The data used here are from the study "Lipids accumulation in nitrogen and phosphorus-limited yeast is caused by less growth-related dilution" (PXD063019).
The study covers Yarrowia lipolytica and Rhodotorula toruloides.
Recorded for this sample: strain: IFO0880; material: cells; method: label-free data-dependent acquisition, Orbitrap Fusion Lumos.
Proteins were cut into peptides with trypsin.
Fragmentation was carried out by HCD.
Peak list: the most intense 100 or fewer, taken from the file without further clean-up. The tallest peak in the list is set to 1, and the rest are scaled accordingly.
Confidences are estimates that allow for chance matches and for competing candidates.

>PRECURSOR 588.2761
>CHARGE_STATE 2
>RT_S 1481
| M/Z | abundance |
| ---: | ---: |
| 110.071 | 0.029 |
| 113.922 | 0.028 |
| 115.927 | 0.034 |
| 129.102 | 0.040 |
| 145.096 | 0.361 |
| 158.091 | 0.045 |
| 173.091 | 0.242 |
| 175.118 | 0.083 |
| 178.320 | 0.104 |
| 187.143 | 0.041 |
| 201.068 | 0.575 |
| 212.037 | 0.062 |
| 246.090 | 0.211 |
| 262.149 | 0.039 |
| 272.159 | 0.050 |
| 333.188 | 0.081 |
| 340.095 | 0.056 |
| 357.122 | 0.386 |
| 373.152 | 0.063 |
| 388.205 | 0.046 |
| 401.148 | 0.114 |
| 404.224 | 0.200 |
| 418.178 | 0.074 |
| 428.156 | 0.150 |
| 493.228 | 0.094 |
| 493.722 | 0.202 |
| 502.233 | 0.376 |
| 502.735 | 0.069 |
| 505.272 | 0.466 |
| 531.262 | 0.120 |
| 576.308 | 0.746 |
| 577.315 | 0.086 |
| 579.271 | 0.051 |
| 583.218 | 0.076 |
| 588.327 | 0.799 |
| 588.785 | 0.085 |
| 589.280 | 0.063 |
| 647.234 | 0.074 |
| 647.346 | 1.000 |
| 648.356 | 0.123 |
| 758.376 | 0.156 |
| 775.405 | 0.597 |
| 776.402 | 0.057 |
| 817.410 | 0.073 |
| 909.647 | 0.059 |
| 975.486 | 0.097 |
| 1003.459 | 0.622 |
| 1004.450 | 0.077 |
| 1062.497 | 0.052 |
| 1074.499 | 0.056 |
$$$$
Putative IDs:
#1 TAC[Nethylmaleimide]QAATAASR	near certain, 99%
Chemical formula: C46H78N16O18S
Matched intensity: 69%
Backbone bonds with an ion: 10 of 10
Precursor neutral mass: 1174.538 Da
Residues whose order the peaks leave open: none
Annotated peaks: a2 at 145.096, y1-NH3 at 158.091, b2 at 173.091, y1 at 175.118, y2 at 262.149, y3 at 333.188, internal C[Nethylmaleimide]Q at 357.122, a3 at 373.152, y8(2+) at 388.205, b3 at 401.148, y4 at 404.224, internal AC[Nethylmaleimide]Q at 428.156, y9-H2O(2+) at 493.228, y9-NH3(2+) at 493.722, y9(2+) at 502.233, y9(2+) isotope at 502.735, y5 at 505.272, y6 at 576.308, y6 isotope at 577.315, p-H2O(2+) at 579.271, b5-NH3 at 583.218, y7 at 647.346, y8-NH3 at 758.376, y8 at 775.405, y8 isotope at 776.402, y9 at 1003.459, y10 at 1074.499